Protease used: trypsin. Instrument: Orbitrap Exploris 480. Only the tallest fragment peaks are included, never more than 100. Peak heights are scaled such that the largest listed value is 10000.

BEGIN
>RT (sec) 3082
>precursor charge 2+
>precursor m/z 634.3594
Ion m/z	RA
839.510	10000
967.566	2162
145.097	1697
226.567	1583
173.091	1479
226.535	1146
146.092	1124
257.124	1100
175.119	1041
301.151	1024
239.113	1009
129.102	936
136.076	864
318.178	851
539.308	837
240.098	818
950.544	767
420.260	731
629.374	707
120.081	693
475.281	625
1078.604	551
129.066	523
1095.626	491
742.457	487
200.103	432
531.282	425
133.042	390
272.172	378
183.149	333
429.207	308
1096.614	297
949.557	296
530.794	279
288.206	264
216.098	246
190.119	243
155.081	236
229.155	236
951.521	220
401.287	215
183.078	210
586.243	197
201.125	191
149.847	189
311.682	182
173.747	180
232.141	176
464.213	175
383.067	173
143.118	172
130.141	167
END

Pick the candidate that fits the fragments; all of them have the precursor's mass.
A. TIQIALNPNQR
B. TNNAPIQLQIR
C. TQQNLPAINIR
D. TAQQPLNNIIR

D, TAQQPLNNIIR. How many b and y ions does each candidate match? 1 for A, 3 for B, 2 for C and 12 for D.

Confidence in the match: 99%
Peak assignments: 175.12 [y1] | 288.21 [y2] | 401.29 [y3] | 629.37 [y5] | 742.46 [y6] | 839.51 [y7] | 420.26 [y7++] | 967.57 [y8] | 1095.63 [y9] | 173.09 [b2] | 301.15 [b3] | 429.21 [b4] | 950.54 [y8-NH3] | 1078.60 [y9-NH3] | 155.08 [b2-H2O] | 145.10 [a2] | 200.10 [internal-AQ] | 257.12 [internal-QQ]